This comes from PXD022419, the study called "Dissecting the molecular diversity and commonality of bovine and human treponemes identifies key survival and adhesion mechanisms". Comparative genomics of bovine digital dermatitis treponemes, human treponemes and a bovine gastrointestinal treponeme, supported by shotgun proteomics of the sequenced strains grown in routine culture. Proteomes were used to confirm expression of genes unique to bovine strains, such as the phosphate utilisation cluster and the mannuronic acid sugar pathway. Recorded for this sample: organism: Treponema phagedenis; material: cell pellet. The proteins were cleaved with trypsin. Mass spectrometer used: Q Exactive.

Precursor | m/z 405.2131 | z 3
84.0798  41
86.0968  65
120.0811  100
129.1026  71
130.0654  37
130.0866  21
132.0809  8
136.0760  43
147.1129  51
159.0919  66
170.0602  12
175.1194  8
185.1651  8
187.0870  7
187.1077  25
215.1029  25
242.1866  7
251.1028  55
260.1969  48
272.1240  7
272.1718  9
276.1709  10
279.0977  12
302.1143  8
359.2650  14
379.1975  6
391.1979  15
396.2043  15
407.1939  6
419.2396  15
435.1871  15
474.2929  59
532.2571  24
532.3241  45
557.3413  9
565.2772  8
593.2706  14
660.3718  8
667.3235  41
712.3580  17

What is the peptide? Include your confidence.
FKDYWDVLK (very strong)

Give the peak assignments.
120.0811 = imm(F), 129.1026 = y1-18, 159.0919 = imm(W), 86.0968 = imm(L/I), 474.2929 = y4, 251.1028 = internal DY-28, 147.1129 = y1, 260.1969 = y2, 136.0760 = imm(Y), 84.0798 = imm(K-17), 215.1029 = internal DV, 187.1077 = internal DV-28, 130.0866 = y1-17, 391.1979 = b3, 359.2650 = y3, 593.2706 = internal KDYW, 279.0977 = internal DY, 276.1709 = b2, 660.3718 = y5, 302.1143 = internal WD, 242.1866 = y2-18, 407.1939 = internal KDY

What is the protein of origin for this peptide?
Glucuronide permease (FUT82_00190, A0AAE6IRV8, Treponema phagedenis), residues 232 to 240; number of other genes with the same peptide: 1.